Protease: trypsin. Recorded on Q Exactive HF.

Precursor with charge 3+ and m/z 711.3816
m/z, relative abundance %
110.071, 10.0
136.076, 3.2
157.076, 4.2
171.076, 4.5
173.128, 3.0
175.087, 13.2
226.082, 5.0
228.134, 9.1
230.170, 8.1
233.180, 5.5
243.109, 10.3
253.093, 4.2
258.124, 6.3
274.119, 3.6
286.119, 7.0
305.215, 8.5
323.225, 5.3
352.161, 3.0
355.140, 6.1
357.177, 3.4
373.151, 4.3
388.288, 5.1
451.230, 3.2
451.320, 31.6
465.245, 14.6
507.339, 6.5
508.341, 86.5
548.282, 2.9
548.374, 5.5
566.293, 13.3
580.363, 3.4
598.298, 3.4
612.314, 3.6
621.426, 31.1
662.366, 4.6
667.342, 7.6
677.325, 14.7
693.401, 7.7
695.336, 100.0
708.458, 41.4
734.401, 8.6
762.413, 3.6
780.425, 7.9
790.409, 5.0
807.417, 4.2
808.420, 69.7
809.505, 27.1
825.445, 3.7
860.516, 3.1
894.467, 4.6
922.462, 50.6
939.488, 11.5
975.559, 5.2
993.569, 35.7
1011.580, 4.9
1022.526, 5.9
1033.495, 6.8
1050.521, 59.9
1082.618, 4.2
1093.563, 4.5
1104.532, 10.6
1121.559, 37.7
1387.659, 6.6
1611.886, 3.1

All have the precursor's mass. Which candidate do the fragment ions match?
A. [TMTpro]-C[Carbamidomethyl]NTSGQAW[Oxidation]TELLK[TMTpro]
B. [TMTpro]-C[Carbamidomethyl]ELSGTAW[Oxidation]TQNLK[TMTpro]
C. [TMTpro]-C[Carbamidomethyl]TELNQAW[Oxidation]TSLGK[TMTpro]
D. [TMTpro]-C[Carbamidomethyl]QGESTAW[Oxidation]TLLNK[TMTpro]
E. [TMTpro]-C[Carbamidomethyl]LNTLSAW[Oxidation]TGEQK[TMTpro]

The answer is C, [TMTpro]-C[Carbamidomethyl]TELNQAW[Oxidation]TSLGK[TMTpro]. The b and y ion matches total 2 for A, 2 for B, 14 for C, 2 for D and 2 for E.

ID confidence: 90%
Labelled peaks:
int. LN	228.134
int. NQ	243.109
int. AW[Oxidation]	274.119
intact tag	305.215
int. ELN	357.177
y(1)	451.320
b(1)	465.245
y(2)	508.341
b(2)-H2O	548.282
b(2)	566.293
y(3)	621.426
a(3)	667.342
b(3)-H2O	677.325
b(3)	695.336
y(4)	708.458
a(4)	780.425
b(4)-H2O	790.409
b(4)	808.420
y(5)	809.505
y(12)-H2O^2	825.445
a(5)	894.467
b(5)	922.462
y(6)-H2O	993.569
y(6)	1011.580
a(6)	1022.526
b(6)-NH3	1033.495
b(6)	1050.521
y(7)	1082.618
a(7)	1093.563
b(7)-NH3	1104.532
b(7)	1121.559